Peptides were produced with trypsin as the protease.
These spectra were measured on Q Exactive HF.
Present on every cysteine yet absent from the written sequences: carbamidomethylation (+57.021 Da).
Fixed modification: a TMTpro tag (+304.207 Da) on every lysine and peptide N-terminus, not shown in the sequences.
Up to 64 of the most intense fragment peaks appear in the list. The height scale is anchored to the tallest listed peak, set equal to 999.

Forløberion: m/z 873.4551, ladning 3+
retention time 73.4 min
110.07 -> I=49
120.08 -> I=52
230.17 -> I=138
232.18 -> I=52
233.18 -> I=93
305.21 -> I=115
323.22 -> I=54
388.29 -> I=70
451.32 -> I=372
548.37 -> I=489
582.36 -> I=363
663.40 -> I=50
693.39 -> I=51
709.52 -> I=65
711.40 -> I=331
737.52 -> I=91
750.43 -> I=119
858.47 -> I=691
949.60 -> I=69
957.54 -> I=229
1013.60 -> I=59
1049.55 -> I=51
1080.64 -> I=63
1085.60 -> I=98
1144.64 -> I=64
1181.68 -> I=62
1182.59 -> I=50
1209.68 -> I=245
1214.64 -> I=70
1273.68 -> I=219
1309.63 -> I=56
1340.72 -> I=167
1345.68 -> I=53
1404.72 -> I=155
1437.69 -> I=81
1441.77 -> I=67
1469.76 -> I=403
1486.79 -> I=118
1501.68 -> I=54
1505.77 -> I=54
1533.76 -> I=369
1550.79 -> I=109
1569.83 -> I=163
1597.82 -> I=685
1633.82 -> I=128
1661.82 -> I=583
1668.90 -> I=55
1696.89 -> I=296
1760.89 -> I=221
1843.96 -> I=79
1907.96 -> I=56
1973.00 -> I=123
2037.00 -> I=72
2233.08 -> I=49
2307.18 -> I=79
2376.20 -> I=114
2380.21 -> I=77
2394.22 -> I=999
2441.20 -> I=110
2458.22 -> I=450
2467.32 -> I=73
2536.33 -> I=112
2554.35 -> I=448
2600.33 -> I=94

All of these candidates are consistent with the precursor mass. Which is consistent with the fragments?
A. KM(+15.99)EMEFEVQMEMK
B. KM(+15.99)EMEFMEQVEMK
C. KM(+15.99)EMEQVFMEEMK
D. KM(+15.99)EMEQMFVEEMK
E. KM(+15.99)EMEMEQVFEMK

(E)

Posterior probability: 0.95
Explained peaks: 858.47 y4; 1597.82 b8-CH4SO; 1661.82 b8; 1469.76 b7-CH4SO; 451.32 y1; 1533.76 b7; 582.36 y2; 711.40 y3; 1696.89 b9-CH4SO; 1209.68 b5-CH4SO; 957.54 y5; 1760.89 b9; 1273.68 b5; 1340.72 b6-CH4SO; 1404.72 b6; 1633.82 a8; 1973.00 b11-CH4SO; 305.21 intact tag; 1085.60 y6; 737.52 b1; 1843.96 b10-CH4SO; 2037.00 b11; 1214.64 y7; 949.60 b3-CH4SO; 709.52 a1; 1144.64 b4; 1080.64 b4-CH4SO; 1013.60 b3; 1907.96 b10; 1505.77 a7; 1345.68 y8; 120.08 immonium F; 693.39 y3-H2O